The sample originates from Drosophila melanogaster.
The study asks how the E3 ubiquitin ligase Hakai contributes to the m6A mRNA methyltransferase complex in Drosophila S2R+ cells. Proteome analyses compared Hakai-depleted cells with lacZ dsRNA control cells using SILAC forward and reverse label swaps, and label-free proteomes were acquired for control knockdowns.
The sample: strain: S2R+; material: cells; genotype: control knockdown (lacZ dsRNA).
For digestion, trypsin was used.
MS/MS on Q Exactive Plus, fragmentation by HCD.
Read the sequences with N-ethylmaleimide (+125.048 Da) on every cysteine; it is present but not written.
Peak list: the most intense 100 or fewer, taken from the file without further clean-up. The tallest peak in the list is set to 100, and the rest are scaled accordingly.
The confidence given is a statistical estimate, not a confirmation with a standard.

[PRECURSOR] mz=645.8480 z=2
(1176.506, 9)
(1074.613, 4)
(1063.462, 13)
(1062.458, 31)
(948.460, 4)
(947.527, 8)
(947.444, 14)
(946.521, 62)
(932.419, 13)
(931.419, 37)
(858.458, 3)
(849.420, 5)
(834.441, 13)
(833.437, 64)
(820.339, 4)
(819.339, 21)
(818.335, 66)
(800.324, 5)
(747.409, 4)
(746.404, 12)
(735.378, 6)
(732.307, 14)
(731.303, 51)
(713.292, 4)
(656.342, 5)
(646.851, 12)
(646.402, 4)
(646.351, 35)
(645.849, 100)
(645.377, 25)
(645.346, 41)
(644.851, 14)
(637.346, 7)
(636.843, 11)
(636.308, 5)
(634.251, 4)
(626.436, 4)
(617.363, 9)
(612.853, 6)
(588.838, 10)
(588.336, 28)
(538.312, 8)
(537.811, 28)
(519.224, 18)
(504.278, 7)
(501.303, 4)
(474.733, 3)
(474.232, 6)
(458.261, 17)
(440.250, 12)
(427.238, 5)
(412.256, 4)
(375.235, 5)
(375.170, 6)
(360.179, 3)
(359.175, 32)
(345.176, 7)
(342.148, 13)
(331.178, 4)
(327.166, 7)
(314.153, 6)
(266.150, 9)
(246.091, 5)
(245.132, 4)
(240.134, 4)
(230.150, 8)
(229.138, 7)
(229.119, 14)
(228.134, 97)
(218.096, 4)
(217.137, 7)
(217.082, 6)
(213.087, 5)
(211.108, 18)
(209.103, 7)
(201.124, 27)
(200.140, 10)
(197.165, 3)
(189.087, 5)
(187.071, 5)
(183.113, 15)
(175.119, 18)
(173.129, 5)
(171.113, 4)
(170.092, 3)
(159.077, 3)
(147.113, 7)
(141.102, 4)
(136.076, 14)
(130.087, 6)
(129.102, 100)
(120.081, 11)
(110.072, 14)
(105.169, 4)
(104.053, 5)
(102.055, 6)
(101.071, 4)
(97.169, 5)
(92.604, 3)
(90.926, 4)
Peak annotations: 175.12 -> y1, 375.24 -> y3, 504.28 -> y4, 617.36 -> y5, 746.40 -> y6, 833.44 -> y7, 946.52 -> y8, 1074.61 -> y9, 537.81 -> y9 2+, 588.34 -> y10 2+, 217.08 -> b2, 345.18 -> b3, 458.26 -> b4, 327.17 -> b3-H2O, 440.25 -> b4-H2O, 189.09 -> a2, 636.84 -> prec-H2O 2+, 645.85 -> prec 2+, 102.06 -> imm. E, 538.31 -> y9 2+ 13C, 588.84 -> y10 2+ 13C, 637.35 -> prec-H2O 2+ 13C, 646.35 -> prec 2+ 13C, 646.85 -> prec 2+ 13C2, 747.41 -> y6 13C, 834.44 -> y7 13C, 947.53 -> y8 13C
Possible peptides:
#1 DTKLSELESLR (confident)
Modified residues: none
Monoisotopic mass: 1289.6827 Da
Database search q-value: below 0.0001
Source protein: DNA topoisomerase 2 (Top2, P15348)
Protein positions: 1147-1157
Protein's organism: Drosophila melanogaster
Neutral mass: 1289.681 Da
Probable second peptide in the scan: LNMLSPDGSCK, 2+, precursor 645.30. Ions: 147.11 -> y1, 228.13 -> b2, 359.18 -> b3, 375.17 -> y2, 519.22 -> y4, 634.25 -> y5, 656.34 -> b6, 731.30 -> y6, 818.34 -> y7, 931.42 -> y8, 1062.46 -> y9, 1176.51 -> y10